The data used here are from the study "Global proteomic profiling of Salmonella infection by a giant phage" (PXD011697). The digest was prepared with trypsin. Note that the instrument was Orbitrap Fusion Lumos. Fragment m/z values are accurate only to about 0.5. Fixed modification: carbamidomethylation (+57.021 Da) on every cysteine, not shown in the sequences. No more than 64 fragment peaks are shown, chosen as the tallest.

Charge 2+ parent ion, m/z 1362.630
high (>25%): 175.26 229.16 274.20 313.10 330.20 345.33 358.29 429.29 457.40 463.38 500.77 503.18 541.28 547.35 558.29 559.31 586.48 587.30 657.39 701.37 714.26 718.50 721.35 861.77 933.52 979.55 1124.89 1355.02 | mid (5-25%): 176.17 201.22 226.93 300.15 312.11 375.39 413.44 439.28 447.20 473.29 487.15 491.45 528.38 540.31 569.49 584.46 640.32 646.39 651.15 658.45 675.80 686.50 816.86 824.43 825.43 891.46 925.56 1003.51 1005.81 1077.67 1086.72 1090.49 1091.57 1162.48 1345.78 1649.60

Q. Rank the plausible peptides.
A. EVVEEAYAADPEM[+15.9949]IASAACDIQAVR
ID confidence: almost certain, 99%
Other contenders: none

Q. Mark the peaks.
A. 175.26 y(1) | 201.22 a(2) | 229.16 b(2) | 274.20 y(2) | 300.15 a(3) | 345.33 y(3) | 429.29 a(4) | 439.28 b(4)-H2O | 457.40 b(4) | 473.29 y(4) | 558.29 a(5) | 569.49 y(5)-NH3 | 586.48 y(5) or b(5) | 657.39 b(6) | 658.45 b(6) iso1 | 701.37 y(6) | 824.43 y(15)++ | 861.77 y(7) | 891.46 b(8) | 1003.51 y(9) | 1077.67 b(10) | 1090.49 y(10)